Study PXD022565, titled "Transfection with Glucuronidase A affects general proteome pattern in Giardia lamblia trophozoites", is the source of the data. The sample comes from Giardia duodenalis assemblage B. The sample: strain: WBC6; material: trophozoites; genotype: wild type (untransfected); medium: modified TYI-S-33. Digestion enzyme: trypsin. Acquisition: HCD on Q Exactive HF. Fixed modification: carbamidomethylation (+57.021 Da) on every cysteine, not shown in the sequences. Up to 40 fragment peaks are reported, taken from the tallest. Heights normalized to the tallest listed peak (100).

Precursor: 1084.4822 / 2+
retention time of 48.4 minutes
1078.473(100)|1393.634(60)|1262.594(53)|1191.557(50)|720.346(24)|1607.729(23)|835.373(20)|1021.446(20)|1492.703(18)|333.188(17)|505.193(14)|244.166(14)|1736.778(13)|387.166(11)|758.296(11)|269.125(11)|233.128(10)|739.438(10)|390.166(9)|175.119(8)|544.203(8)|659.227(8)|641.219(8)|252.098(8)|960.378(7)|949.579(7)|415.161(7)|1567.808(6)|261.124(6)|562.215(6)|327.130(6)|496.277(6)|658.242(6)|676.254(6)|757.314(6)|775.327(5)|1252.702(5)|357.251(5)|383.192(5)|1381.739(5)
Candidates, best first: {"NGPYEDVMALGWDCNISAR": "99%"}
Formula: C92H138N26O31S2; Calculated mass: 2166.9463 Da; Mass error: +1.6 ppm; Share of listed intensity explained: 85%; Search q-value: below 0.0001; Neutral mass: 2166.950 Da; Residues whose order the peaks leave open: N1-P3, C14-I16, S17-A18
Peak labels: 1078.47 -> y9; 1393.63 -> y12; 1262.59 -> y11; 1191.56 -> y10; 720.35 -> y6; 1607.73 -> y14; 835.37 -> y7; 1021.45 -> y8; 1492.70 -> y13; 333.19 -> y3; 505.19 -> internal-PYED; 1736.78 -> y15; 758.30 -> b7-NH3; 269.13 -> b3; 233.13 -> internal-PY-CO; 390.17 -> internal-PYE; 175.12 -> y1; 544.20 -> b5-NH3; 659.23 -> b6-NH3; 252.10 -> b3-NH3; 960.38 -> b9-NH3; 415.16 -> b4-NH3; 261.12 -> internal-PY; 658.24 -> b6-H2O; 676.25 -> b6; 757.31 -> b7-H2O; 775.33 -> b7